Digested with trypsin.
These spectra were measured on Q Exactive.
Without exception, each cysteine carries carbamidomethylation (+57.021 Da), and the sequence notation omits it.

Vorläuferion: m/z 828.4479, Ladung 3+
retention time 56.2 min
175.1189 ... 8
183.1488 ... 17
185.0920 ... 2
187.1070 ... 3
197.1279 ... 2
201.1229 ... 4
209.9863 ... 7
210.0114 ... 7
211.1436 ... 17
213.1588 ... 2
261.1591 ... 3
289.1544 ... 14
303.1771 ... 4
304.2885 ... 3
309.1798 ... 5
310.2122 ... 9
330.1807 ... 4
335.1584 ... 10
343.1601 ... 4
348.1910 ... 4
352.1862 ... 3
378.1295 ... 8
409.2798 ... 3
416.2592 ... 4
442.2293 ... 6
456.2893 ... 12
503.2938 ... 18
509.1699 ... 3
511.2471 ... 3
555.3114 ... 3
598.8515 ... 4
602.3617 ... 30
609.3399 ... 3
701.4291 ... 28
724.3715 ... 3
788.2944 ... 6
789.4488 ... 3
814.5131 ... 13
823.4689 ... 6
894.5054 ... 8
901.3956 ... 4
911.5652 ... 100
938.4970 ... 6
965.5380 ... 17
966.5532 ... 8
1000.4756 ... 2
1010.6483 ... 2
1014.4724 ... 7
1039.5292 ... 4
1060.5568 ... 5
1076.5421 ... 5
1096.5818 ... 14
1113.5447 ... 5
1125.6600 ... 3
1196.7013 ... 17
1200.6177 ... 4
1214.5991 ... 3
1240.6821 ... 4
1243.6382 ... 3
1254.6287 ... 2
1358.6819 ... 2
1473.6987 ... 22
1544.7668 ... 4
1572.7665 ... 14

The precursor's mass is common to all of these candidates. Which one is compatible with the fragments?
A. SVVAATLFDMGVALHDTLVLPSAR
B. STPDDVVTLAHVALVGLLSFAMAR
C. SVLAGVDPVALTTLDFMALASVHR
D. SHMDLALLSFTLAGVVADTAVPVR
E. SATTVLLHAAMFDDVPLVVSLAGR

Selected: E, SATTVLLHAAMFDDVPLVVSLAGR.

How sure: almost certain, 99%
Fragment matches:
y1+: 175.1189
PL-CO internal: 183.1488
VS internal: 187.1070
VP internal: 197.1279
TV internal: 201.1229
PL internal: 211.1436
VL internal: 213.1588
y3+: 303.1771
VPL internal: 310.2122
b4-H2O+: 343.1601
FDD internal: 378.1295
VPLV internal: 409.2798
y4+: 416.2592
b5-H2O+: 442.2293
y9++: 456.2893
y5+: 503.2938
MFDD internal: 509.1699
b6-H2O+: 555.3114
y6+: 602.3617
y7+: 701.4291
y8+: 814.5131
b8+: 823.4689
b9+: 894.5054
y9+: 911.5652
b10+: 965.5380
b11+: 1096.5818
y11+: 1125.6600
y12+: 1240.6821
b12+: 1243.6382
b13+: 1358.6819
b14+: 1473.6987
a15+: 1544.7668
b15+: 1572.7665